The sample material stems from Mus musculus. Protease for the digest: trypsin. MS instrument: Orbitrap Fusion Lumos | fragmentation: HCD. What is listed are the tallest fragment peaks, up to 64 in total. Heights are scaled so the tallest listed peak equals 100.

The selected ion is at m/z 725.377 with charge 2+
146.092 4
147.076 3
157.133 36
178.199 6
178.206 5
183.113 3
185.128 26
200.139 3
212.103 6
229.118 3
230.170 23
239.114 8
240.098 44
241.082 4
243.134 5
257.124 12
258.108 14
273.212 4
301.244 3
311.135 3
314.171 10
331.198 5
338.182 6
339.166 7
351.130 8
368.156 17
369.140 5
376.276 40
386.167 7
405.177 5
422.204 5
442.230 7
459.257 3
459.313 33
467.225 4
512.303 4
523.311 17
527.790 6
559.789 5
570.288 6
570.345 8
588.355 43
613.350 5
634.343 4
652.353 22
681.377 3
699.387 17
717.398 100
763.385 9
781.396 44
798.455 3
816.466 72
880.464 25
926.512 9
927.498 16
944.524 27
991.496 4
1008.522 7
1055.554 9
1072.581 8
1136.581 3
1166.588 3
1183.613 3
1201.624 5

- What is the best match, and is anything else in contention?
  ALEQQVEEM(ox)K(tmt) [near certain, 99%]

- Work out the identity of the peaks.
  a2 157.133; b2 185.128; cleaved tag 230.170; b3 314.171; internal EQQ-H2O 368.156; y1 376.276; internal EQQ 386.167; b4 442.230; y2-CH4SO 459.313; y2 523.311; y7-H2O^2+ 559.789; b5 570.288; y3-CH4SO 588.355; y3-H2O 634.343; y3 652.353; y4-CH4SO 717.398; y4-H2O 763.385; y4 781.396; y5-CH4SO 816.466; y5 880.464; y6-CH4SO 944.524; y6-NH3 991.496; y6 1008.522; y7-CH4SO 1072.581; y7 1136.581; y8-CH4SO 1201.624

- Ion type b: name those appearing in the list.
  b2, b3, b4 and b5.